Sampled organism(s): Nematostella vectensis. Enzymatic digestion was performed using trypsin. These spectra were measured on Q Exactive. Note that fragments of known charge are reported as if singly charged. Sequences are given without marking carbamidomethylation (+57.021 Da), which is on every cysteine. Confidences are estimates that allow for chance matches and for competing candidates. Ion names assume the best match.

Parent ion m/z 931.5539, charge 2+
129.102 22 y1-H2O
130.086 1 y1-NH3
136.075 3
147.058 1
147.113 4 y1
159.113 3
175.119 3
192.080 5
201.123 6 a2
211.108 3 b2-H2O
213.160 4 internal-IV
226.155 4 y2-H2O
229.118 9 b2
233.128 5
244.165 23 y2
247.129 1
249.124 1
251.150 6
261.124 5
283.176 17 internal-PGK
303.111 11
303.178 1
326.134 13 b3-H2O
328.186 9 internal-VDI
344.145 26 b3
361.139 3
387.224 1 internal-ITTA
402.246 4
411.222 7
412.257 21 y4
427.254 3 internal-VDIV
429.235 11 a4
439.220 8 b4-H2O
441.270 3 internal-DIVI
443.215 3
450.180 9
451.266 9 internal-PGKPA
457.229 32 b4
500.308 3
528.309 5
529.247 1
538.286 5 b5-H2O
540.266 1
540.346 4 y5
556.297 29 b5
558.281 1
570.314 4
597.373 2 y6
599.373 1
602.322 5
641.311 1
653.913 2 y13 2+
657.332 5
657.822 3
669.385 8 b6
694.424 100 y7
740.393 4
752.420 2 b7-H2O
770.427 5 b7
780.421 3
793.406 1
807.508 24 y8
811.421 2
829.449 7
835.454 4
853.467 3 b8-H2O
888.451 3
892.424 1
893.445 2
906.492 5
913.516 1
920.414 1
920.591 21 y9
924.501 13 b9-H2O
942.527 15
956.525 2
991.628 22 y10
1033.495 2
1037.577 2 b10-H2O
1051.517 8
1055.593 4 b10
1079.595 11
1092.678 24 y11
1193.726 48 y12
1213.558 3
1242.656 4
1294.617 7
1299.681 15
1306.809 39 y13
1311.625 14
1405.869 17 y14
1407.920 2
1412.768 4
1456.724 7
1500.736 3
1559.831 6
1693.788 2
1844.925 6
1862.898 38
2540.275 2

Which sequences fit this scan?
EVDIVITTALIPGKPAPK, 0.99

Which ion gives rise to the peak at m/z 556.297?
At m/z 556.297 the ion is b5, which denotes the first 5 residues (EVDIV), charge 1+.

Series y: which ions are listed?
y1, y2, y4, y5, y6, y7, y8, y9, y10, y11, y12, y13 and y14.